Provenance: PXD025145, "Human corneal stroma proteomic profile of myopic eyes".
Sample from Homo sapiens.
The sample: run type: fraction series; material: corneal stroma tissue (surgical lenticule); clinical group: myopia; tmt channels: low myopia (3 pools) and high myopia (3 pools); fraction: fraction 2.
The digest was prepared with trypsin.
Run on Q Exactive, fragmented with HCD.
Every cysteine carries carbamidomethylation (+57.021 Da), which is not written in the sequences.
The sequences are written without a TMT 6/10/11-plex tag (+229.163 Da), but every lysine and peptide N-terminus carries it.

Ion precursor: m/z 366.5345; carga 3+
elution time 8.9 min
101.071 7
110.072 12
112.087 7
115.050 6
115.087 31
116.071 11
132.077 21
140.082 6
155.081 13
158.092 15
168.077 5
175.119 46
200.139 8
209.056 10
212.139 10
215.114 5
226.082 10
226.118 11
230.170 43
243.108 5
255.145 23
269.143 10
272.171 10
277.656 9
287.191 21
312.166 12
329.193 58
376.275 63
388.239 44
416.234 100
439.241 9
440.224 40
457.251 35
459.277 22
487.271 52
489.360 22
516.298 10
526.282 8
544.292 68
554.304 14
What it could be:
1. GEAGPQGPR (confidence 99%)
Mods: only the fixed ones | Backbone bonds with an ion: 8 of 8 | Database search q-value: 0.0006
Ions assigned:
101.071 → immonium Q
112.087 → immonium R-NH3
155.081 → internal GP
158.092 → y(1)-NH3
175.119 → y(1)
226.118 → internal PQ
230.170 → whole tag
255.145 → y(2)-NH3
269.143 → y(5)-NH3 2+
272.171 → y(2)
277.656 → y(5) 2+
287.191 → b(1)
312.166 → y(3)-NH3
329.193 → y(3)
388.239 → a(2)
416.234 → b(2)
439.241 → y(4)-H2O
440.224 → y(4)-NH3
457.251 → y(4)
459.277 → a(3)
487.271 → b(3)
516.298 → a(4)
526.282 → b(4)-H2O
544.292 → b(4)
554.304 → y(5)